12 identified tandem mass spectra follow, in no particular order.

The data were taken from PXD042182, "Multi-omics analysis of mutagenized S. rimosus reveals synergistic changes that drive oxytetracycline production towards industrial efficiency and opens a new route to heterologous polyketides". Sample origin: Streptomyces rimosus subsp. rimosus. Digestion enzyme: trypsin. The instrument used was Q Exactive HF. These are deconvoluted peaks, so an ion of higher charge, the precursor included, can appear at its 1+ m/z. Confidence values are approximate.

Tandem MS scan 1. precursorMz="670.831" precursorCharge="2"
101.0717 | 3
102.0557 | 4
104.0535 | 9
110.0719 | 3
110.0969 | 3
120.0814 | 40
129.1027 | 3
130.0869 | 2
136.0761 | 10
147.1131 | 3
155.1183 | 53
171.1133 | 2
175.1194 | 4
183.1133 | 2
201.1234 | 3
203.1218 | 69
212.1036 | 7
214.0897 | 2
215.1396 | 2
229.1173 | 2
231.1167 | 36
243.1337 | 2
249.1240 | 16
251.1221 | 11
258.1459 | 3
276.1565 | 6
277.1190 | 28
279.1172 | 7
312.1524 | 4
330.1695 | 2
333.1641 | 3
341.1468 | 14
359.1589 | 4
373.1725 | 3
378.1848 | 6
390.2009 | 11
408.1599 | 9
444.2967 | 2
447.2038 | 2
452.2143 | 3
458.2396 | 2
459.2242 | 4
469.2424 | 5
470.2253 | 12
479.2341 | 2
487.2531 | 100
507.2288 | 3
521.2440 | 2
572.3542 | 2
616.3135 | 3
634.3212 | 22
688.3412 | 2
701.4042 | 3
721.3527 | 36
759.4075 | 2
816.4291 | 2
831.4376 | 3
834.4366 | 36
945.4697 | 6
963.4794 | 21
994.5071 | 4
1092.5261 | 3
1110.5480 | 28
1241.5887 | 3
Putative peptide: VMFELSFPNEK
Reliability: 99%
Molecular formula: C62H93N13O18S | Theoretical neutral mass: 1339.6482 Da | Matched intensity: 82% | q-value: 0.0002 | Order not fixed by the main ion series: none
Fragment annotation: {"102.06": "imm(E)", "104.05": "imm(M)", "120.08": "imm(F)", "129.10": "y1-H2O", "130.09": "y1-NH3", "147.11": "y1", "183.11": "int. LS-H2O", "201.12": "int. LS", "203.12": "a2", "212.10": "int. PN", "215.14": "int. EL-CO", "231.12": "b2", "243.13": "int. EL", "249.12": "int. FE-CO", "251.12": "int. MF-CO", "258.15": "y2-H2O", "276.16": "y2", "277.12": "int. FE", "279.12": "int. MF", "330.17": "int. ELS", "341.15": "int. PNE", "373.17": "y3-NH3", "378.18": "b3", "390.20": "y3", "408.16": "int. MFE", "469.24": "y4-H2O", "470.23": "y4-NH3", "479.23": "a4", "487.25": "y4", "507.23": "b4", "521.24": "int. MFEL", "616.31": "y5-H2O", "634.32": "y5", "721.35": "y6", "816.43": "y7-H2O", "834.44": "y7", "945.47": "y8-H2O", "963.48": "y8", "1110.55": "y9", "1241.59": "y10"}

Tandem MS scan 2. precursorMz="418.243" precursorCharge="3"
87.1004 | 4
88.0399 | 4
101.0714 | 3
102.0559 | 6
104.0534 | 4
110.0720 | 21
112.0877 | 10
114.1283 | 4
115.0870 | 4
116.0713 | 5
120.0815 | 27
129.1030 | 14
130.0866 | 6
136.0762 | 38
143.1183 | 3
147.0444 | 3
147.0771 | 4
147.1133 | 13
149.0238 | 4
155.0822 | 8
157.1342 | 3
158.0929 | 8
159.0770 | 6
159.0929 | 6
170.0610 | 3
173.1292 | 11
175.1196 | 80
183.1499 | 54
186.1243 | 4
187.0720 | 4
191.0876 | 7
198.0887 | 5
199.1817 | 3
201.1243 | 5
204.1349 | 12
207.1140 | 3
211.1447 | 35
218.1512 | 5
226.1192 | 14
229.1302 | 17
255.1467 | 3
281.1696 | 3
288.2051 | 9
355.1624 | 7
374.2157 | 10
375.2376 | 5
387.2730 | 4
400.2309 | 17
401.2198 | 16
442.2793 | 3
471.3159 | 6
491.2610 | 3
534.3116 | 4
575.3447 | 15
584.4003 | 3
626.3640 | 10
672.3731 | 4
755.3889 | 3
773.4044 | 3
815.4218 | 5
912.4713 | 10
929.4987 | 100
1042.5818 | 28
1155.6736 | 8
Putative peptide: PLLPGAEPFRR
Reliability: 98%
Molecular formula: C58H93N17O14 | Theoretical neutral mass: 1251.7088 Da | Matched intensity: 56% | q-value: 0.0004 | Order not fixed by the main ion series: P4-E7, P8-R10
Fragment annotation: {"102.06": "imm(E)", "112.09": "imm(R-NH3)", "120.08": "imm(F)", "155.08": "int. PG", "158.09": "y1-NH3", "175.12": "y1", "183.15": "a2", "211.14": "b2", "226.12": "int. PGA", "355.16": "int. PGAE", "575.34": "y4", "815.42": "y7-NH3", "912.47": "y8-NH3", "929.50": "y8", "1042.58": "y9", "1155.67": "y10"}

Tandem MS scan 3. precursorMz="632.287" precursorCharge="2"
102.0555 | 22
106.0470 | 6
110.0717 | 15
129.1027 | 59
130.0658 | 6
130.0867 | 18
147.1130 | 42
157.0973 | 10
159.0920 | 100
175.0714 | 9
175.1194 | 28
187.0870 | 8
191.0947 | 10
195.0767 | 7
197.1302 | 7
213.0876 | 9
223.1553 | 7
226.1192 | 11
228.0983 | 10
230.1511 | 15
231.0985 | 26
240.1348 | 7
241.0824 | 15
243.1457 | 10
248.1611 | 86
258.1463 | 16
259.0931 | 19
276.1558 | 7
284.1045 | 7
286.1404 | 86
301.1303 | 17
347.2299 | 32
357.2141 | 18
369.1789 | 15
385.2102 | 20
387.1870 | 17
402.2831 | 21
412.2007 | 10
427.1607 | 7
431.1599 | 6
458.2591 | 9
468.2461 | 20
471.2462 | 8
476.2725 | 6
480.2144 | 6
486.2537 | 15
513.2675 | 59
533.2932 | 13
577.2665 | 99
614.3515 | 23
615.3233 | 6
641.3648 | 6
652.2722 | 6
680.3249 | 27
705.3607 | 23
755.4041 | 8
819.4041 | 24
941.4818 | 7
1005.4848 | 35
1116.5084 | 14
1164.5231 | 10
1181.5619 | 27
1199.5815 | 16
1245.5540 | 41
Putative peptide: EEWNKPGM[Oxidation]EK
Reliability: 99%
Molecular formula: C54H82N14O19S | Theoretical neutral mass: 1262.5601 Da | Matched intensity: 46% | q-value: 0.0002 | Order not fixed by the main ion series: G7-M8
Fragment annotation: {"102.06": "a1", "129.10": "y1-H2O", "130.09": "y1-NH3", "147.11": "y1", "159.09": "imm(W)", "231.10": "a2", "241.08": "b2-H2O", "258.15": "y2-H2O", "259.09": "b2", "276.16": "y2", "427.16": "b3-H2O", "431.16": "int. PGM[Oxidation]E", "480.21": "y4", "513.27": "y5-CH4SO", "577.27": "y5", "641.36": "y6-CH4SO", "705.36": "y6", "755.40": "y7-CH4SO", "819.40": "y7", "941.48": "y8-CH4SO", "1005.48": "y8", "1116.51": "y9-H2O"}

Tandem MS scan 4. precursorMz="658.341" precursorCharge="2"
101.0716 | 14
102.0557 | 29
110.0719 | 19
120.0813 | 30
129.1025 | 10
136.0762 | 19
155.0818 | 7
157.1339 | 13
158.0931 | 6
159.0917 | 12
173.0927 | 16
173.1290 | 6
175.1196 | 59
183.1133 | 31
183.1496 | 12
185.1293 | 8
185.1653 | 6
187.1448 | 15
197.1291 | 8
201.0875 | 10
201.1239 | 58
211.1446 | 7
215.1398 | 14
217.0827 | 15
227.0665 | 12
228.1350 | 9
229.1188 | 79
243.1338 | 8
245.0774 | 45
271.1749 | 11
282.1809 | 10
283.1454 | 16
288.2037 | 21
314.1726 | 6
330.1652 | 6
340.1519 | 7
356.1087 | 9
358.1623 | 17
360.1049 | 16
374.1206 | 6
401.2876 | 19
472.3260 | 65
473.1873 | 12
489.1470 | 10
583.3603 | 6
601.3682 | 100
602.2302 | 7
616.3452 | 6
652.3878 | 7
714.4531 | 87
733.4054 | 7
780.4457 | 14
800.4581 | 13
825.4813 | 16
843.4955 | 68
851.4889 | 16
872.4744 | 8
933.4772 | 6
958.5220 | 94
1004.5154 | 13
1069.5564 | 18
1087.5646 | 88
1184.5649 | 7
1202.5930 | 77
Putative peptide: LDEDELEALLR
Reliability: 99%
Molecular formula: C56H94N14O22 | Theoretical neutral mass: 1314.6667 Da | Matched intensity: 78% | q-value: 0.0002 | Order not fixed by the main ion series: none
Fragment annotation: {"102.06": "imm(E)", "157.13": "int. AL-CO", "158.09": "y1-NH3", "173.09": "int. EA-CO", "175.12": "y1", "185.13": "int. AL", "201.09": "int. EA", "201.12": "a2", "215.14": "int. EL-CO", "217.08": "int. DE-CO", "227.07": "int. DE-H2O", "229.12": "b2", "243.13": "int. EL", "245.08": "int. DE", "271.17": "y2-NH3", "288.20": "y2", "314.17": "int. LEA", "330.17": "a3", "340.15": "b3-H2O", "356.11": "int. EDE-H2O", "358.16": "b3", "360.10": "int. DED", "374.12": "int. EDE", "401.29": "y3", "472.33": "y4", "473.19": "b4", "489.15": "int. DEDE", "583.36": "y5-H2O", "601.37": "y5", "602.23": "b5", "714.45": "y6", "825.48": "y7-H2O", "843.50": "y7", "958.52": "y8", "1069.56": "y9-H2O", "1087.56": "y9", "1202.59": "y10"}

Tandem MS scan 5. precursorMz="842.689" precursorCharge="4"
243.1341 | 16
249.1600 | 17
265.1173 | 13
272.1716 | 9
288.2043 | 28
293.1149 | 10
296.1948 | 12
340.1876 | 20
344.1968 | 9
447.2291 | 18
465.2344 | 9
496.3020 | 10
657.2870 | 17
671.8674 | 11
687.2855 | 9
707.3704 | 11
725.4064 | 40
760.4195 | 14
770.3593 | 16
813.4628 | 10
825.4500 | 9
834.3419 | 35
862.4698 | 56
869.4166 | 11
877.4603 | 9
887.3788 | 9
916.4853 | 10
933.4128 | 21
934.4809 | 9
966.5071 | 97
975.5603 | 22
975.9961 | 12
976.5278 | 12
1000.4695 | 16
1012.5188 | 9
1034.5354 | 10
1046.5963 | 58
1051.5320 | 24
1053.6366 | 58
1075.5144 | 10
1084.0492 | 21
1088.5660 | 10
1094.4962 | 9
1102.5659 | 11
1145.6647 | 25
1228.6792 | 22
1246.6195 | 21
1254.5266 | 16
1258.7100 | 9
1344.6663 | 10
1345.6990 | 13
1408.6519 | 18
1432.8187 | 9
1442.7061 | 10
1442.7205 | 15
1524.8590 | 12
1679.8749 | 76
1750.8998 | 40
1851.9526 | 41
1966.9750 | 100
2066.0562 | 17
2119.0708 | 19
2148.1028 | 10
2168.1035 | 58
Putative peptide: LSYTLGLEGPAVTVDTAC[Carbamidomethyl]SSSLVALHSAAHALR
Reliability: 99%
Molecular formula: C146H239N41O48S | Theoretical neutral mass: 3366.7242 Da | Matched intensity: 47% | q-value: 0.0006 | Order not fixed by the main ion series: L1-T4, L5-E8, P10-A11, S20-L22, S27-A29, H30-A31, L32-R33
Fragment annotation: {"243.13": "int. LE", "265.12": "int. YT", "288.20": "y2", "447.23": "b4-H2O", "465.23": "b4", "496.30": "y4", "725.41": "y7", "760.42": "y15(2+)", "862.47": "y8", "877.46": "b8", "916.49": "b9-H2O", "934.48": "b9", "975.56": "y9", "1046.60": "y10", "1084.05": "y21(2+)", "1102.57": "b11", "1145.66": "y11", "1432.82": "y14", "1679.87": "y16", "1750.90": "y17", "1851.95": "y18", "1966.98": "y19", "2066.06": "y20"}

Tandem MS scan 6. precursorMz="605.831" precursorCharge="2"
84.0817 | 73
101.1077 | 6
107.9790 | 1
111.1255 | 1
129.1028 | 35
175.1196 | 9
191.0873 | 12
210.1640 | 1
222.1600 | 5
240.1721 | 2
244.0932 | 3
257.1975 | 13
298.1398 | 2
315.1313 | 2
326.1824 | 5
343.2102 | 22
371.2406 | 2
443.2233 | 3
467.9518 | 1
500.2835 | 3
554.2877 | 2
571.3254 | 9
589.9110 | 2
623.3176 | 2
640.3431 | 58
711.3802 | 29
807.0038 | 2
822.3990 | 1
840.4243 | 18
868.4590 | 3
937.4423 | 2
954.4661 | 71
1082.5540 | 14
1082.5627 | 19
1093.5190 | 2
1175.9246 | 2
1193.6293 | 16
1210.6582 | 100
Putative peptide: KKNEAPAEPAR
Reliability: 99%
Molecular formula: C51H87N17O17 | Theoretical neutral mass: 1209.6466 Da | Matched intensity: 82% | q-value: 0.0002 | Order not fixed by the main ion series: P6-E8, P9-A10
Fragment annotation: {"84.08": "imm(K-NH3)", "101.11": "a1", "175.12": "y1", "240.17": "b2-NH3", "244.09": "int. NE", "257.20": "b2", "298.14": "int. EAP", "315.13": "int. NEA", "326.18": "y3-NH3", "343.21": "y3", "371.24": "b3", "443.22": "int. KNEA", "500.28": "b4", "571.33": "b5", "623.32": "y6-NH3", "640.34": "y6", "711.38": "y7", "840.42": "y8", "868.46": "b8", "937.44": "y9-NH3", "954.47": "y9", "1082.56": "y10", "1210.66": "p"}

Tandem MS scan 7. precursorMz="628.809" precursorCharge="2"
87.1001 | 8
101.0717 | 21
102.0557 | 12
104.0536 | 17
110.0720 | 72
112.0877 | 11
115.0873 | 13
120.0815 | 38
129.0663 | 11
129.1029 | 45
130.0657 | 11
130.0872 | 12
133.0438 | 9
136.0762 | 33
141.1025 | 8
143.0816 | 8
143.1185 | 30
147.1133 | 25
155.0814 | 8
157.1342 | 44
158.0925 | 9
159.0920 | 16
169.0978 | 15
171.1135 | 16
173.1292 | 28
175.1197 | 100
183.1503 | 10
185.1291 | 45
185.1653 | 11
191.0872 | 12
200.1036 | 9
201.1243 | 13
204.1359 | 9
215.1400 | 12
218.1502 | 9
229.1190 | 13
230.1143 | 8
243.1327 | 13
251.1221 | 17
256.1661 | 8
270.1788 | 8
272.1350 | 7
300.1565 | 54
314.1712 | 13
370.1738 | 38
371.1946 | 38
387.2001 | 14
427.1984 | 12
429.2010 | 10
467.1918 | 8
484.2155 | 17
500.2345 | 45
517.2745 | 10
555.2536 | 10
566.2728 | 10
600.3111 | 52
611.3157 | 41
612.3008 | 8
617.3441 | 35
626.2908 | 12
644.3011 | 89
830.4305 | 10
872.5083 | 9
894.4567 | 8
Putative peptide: ALDALEPGTGNGAA
Reliability: 85%
Lower-ranked matches: none of these (15%)
Molecular formula: C52H85N15O21 | Theoretical neutral mass: 1255.6044 Da | Matched intensity: 26% | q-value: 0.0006 | Order not fixed by the main ion series: A1-L2, L5-E6, P7-A14
Fragment annotation: {"102.06": "imm(E)", "143.08": "y2-H2O", "157.13": "a2", "185.13": "b2", "200.10": "y3-H2O", "300.16": "b3", "314.17": "int. ALE", "371.19": "b4", "429.20": "int. DALE", "484.22": "int. PGTGNG", "626.29": "y8-H2O", "644.30": "y8"}

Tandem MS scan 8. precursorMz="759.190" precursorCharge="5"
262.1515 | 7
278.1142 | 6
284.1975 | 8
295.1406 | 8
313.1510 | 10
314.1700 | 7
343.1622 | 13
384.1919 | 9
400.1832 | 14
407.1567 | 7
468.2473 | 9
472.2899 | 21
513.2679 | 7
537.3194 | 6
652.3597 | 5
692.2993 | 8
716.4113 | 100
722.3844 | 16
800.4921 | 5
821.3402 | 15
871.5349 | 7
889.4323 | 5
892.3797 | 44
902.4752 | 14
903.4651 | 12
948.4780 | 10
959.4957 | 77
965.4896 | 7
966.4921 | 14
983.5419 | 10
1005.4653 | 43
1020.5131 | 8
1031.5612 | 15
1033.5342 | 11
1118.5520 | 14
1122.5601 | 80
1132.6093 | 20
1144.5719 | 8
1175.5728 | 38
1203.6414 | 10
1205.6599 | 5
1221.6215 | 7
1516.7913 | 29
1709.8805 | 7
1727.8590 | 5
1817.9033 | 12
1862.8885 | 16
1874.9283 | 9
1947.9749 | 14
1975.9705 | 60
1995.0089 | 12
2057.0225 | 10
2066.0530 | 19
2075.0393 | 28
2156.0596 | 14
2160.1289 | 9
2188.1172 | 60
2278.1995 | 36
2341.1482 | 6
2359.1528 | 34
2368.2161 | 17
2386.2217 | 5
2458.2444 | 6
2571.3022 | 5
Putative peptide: IVTFAAGYHGTTYVAQHLSGLPTNAVYGGEPFPVTR
Reliability: 90%
Molecular formula: C175H259N45O50 | Theoretical neutral mass: 3790.9107 Da | Matched intensity: 41% | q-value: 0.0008 | Order not fixed by the main ion series: I1-H17, L18-G20, P22-T23, N24-A25, G29-E30, P31-F32, P33-R36
Fragment annotation: {"278.11": "int. YGG", "295.14": "int. PTN-H2O", "313.15": "int. PTN", "407.16": "int. YGGE", "472.29": "y4", "716.41": "y6", "902.48": "y8", "959.50": "y9", "1122.56": "y10", "1221.62": "y11", "1817.90": "b17", "2057.02": "b20-H2O", "2075.04": "b20", "2160.13": "a21", "2188.12": "b21", "2368.22": "b23-H2O", "2386.22": "b23", "2571.30": "b25"}

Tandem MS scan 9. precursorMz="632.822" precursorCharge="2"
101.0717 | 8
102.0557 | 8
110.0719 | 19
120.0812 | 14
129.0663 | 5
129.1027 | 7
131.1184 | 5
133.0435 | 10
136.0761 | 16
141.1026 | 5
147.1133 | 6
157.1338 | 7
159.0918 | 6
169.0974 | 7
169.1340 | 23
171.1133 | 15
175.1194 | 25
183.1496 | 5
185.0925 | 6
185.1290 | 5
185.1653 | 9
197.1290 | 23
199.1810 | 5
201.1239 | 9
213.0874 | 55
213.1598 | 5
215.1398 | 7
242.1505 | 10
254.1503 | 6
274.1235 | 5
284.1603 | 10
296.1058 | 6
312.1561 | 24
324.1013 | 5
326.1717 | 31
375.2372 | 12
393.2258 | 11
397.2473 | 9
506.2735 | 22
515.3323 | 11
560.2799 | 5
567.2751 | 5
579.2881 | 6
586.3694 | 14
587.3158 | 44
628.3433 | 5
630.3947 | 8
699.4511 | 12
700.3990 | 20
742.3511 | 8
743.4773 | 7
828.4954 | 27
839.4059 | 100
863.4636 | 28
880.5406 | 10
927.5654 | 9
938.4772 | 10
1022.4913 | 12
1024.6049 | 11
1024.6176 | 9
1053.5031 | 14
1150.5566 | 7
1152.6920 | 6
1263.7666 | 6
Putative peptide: GALC[Carbamidomethyl]YLPDLSR
Reliability: 98%
Molecular formula: C55H89N15O17S | Theoretical neutral mass: 1263.6282 Da | Matched intensity: 21% | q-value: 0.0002 | Order not fixed by the main ion series: G1-A2, P7-D8, L9-S10
Fragment annotation: {"101.07": "a2", "129.07": "b2", "133.04": "imm(C(cam))", "136.08": "imm(Y)", "175.12": "y1", "242.15": "b3", "375.24": "y3", "560.28": "y9-NH3(2+)", "587.32": "y5", "700.40": "y6", "863.46": "y7"}
Probable co-eluting peptide: IPDVPYADFAR (2+), giving b3 326.17, y3 393.23, y5 579.29, y6 742.35, y7 839.41, y8 938.48, y9 1053.50, y10 1150.56

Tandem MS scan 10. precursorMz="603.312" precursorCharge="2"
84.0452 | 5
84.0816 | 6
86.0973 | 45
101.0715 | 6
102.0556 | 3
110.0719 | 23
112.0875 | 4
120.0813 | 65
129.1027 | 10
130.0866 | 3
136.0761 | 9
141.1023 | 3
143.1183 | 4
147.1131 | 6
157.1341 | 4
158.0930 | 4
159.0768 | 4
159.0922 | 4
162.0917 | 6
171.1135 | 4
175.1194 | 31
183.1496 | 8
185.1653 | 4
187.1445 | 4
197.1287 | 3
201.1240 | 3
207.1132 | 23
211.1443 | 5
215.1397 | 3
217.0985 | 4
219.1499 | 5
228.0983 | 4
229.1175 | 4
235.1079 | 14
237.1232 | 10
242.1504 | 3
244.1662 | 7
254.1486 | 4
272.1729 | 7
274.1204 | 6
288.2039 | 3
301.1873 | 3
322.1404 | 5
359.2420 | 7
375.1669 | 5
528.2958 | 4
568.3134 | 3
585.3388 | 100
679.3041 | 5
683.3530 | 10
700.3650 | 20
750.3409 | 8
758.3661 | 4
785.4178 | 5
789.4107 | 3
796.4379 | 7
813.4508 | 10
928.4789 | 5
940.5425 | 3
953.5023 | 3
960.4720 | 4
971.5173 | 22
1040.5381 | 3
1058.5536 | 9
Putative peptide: FSGTLDPEALR
Reliability: 99%
Molecular formula: C53H84N14O18 | Theoretical neutral mass: 1204.6088 Da | Matched intensity: 66% | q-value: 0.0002 | Order not fixed by the main ion series: G3-T4, P7-E8
Fragment annotation: {"84.05": "imm(E-H2O)", "86.10": "imm(L/I)", "102.06": "imm(E)", "112.09": "imm(R-NH3)", "120.08": "imm(F)", "158.09": "y1-NH3", "159.08": "int. GT", "175.12": "y1", "187.14": "int. TL-CO", "197.13": "int. TL-H2O", "201.12": "int. LD-CO", "207.11": "a2", "215.14": "int. TL", "217.10": "b2-H2O", "229.12": "int. LD", "235.11": "b2", "274.12": "b3-H2O", "288.20": "y2", "359.24": "y3", "375.17": "b4-H2O", "568.31": "y5-NH3", "585.34": "y5", "700.37": "y6", "813.45": "y7", "953.50": "y9-H2O", "971.52": "y9", "1040.54": "y10-H2O", "1058.55": "y10"}

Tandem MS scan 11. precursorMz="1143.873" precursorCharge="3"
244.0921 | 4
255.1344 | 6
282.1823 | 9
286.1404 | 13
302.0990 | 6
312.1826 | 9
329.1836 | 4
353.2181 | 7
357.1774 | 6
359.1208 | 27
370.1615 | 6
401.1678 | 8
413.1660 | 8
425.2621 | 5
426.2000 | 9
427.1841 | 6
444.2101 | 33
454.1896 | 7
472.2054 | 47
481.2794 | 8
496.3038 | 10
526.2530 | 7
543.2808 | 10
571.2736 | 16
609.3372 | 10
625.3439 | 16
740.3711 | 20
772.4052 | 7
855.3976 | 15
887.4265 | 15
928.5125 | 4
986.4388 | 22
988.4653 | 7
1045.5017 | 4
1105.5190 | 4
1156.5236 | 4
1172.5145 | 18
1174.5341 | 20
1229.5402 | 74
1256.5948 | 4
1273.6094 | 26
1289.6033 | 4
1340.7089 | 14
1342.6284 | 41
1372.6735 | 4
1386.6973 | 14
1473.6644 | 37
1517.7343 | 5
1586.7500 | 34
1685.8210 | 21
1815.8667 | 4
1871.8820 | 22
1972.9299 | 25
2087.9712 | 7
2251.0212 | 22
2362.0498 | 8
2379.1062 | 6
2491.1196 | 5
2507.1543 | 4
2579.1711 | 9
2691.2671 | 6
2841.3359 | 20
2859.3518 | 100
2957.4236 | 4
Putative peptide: DADGLVPAIAQQYDTGEVLMLGWMDDEALHR
Reliability: 99%
Molecular formula: C149H229N39O50S2 | Theoretical neutral mass: 3428.6017 Da | Matched intensity: 77% | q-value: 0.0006 | Order not fixed by the main ion series: D1-D3, P7-A8, Y13-D14, G16-E17, H30-R31
Fragment annotation: {"244.09": "int. ADG", "282.18": "int. PAI", "286.14": "int. DGL", "302.10": "b3", "312.18": "y2", "353.22": "int. PAIA", "357.18": "int. ADGL", "359.12": "b4", "425.26": "y3", "444.21": "a5", "454.19": "b5-H2O", "472.21": "b5", "481.28": "int. PAIAQ", "496.30": "y4", "543.28": "a6", "571.27": "b6", "609.34": "int. PAIAQQ", "625.34": "y5", "740.37": "y6", "855.40": "y7", "986.44": "y8", "1172.51": "y9", "1229.54": "y10", "1289.60": "y22(2+)", "1342.63": "y11", "1473.66": "y12", "1586.75": "y13", "1685.82": "y14", "1871.88": "y16", "1972.93": "y17", "2251.02": "y19", "2362.05": "y20-NH3", "2507.15": "y21", "2691.27": "y23", "2841.34": "y25-H2O", "2859.35": "y25"}

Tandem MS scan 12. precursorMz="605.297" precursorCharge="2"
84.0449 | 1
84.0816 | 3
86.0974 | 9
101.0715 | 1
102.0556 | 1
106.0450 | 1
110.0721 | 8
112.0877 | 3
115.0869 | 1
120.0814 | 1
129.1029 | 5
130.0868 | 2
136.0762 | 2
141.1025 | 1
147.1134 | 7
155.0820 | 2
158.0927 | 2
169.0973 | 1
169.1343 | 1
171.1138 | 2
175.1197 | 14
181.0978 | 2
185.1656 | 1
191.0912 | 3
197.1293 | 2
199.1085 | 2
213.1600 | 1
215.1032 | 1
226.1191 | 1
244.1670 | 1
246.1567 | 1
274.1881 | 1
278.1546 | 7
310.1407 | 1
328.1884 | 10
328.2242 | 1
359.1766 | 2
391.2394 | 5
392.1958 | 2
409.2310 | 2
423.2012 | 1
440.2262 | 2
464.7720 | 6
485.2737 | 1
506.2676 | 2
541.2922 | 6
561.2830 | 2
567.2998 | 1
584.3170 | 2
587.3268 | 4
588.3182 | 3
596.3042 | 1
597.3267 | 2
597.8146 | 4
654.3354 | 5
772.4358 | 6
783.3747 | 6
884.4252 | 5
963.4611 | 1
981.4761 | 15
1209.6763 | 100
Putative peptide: [Acetyl]-SVPTESSAPHR
Reliability: 99%
Molecular formula: C50H80N16O19 | Theoretical neutral mass: 1208.5786 Da | Matched intensity: 22% | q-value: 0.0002 | Order not fixed by the main ion series: S1-V2, S7-A8, P9-H10
Fragment annotation: {"84.04": "imm(E-H2O)", "102.06": "a1", "110.07": "imm(H)", "112.09": "imm(R-NH3)", "158.09": "y1-NH3", "175.12": "y1", "392.20": "y7(2+)", "409.23": "y3", "567.30": "y5", "654.34": "y6", "783.37": "y7", "884.43": "y8", "963.46": "y9-H2O", "981.48": "y9"}